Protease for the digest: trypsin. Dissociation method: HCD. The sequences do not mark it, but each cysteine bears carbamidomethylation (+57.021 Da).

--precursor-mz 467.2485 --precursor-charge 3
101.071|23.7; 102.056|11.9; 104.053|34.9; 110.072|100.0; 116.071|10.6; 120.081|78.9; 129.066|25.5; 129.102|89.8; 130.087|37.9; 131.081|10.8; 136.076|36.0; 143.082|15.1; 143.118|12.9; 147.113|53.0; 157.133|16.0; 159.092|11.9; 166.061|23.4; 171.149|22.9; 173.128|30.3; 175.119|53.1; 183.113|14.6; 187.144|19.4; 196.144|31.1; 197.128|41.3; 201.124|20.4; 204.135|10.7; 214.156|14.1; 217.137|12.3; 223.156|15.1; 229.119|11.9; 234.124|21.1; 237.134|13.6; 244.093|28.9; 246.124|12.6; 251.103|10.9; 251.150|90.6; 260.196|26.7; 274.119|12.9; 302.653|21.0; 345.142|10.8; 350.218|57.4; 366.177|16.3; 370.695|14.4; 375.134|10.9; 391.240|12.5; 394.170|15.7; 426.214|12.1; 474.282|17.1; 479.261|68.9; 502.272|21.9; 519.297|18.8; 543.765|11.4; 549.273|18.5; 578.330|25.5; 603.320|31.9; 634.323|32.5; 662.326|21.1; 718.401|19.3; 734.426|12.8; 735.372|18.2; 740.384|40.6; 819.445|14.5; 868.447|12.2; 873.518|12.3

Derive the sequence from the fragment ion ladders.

The precursor appears at m/z 467.2485 with charge 3+; its neutral mass is 1398.724 Da.

y series read C-terminus first; origin at water plus a proton (19.018):
y1 147.113: +128.095 = K
y2 260.196: +113.083 = L/I
y3 391.240: +131.044 = M
y4 519.297: +128.057 = Q
y5 634.323: +115.026 = D
y6 735.372: +101.049 = T
The last y ion falls 664.36 short of MH+, which corresponds to an unresolved gap

The b ladder begins at 1.007 (a proton) and is read from the N-terminus:
b2 251.150: +250.143 = possibly H + L/I
b3 350.218: +99.068 = V
b4 479.261: +129.043 = E
b5 578.330: +99.069 = V

From b 578.330, y 735.372 and the neutral mass: 87.04 = S

That gives {250.143}VEVSTDQMLK; these steps do not settle the rest. Each L may be isoleucine.

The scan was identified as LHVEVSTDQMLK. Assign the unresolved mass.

LH accounts for the 250.143 gap (calc. 250.143).
Whole peptide: calculated 1398.718 Da, measured 1398.724.

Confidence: high, 99%
Fragment ions: 101.071 [Imm-Q]; 102.056 [Imm-E]; 104.053 [Imm-M]; 110.072 [Imm-H]; 129.102 [y1-H2O]; 130.087 [y1-NH3]; 147.113 [y1]; 223.156 [a2]; 251.150 [b2]; 260.196 [y2]; 345.142 [int TDQ]; 350.218 [b3]; 366.177 [int HVE]; 375.134 [int DQM]; 391.240 [y3]; 479.261 [b4]; 502.272 [y4-NH3]; 519.297 [y4]; 578.330 [b5]; 634.323 [y5]; 735.372 [y6]